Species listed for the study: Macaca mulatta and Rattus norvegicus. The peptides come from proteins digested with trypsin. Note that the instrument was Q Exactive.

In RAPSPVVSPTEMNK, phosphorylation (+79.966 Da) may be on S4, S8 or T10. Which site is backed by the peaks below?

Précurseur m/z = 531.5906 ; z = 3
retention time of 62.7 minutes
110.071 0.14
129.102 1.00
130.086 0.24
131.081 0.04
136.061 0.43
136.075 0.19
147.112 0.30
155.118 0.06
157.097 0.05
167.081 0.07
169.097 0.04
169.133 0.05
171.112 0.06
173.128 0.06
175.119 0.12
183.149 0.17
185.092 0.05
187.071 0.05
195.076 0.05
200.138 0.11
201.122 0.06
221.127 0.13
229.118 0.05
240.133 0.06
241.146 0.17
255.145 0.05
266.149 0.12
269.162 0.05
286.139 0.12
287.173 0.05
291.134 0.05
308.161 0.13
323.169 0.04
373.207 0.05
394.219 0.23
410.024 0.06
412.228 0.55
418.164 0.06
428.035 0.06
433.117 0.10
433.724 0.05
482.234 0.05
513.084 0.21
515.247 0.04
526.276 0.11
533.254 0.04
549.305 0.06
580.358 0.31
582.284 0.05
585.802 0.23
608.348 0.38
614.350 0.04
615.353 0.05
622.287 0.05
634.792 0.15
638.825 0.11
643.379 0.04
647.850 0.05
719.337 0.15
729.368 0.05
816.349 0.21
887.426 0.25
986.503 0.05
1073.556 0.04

The position is S8, as in RAPSPVVS[Phospho]PTEMNK. Putting the modification on S8 matches y5 at 622.287 and y6 at 719.337; putting it on T10 does not. Ion evidence (b5 2+ at 255.145, b4 at 412.228 and b6 at 608.348) fits S8, not S4.

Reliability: very high
Marked peaks: 129.102 -> y1-H2O | 130.086 -> y1-NH3 | 131.081 -> y2 2+ | 147.112 -> y1 | 255.145 -> b5 2+ | 394.219 -> b4-H2O | 412.228 -> b4 | 580.358 -> a6 | 585.802 -> y11-H3PO4 2+ | 608.348 -> b6 | 622.287 -> y5 | 719.337 -> y6 | 887.426 -> y8-H3PO4 | 986.503 -> y9-H3PO4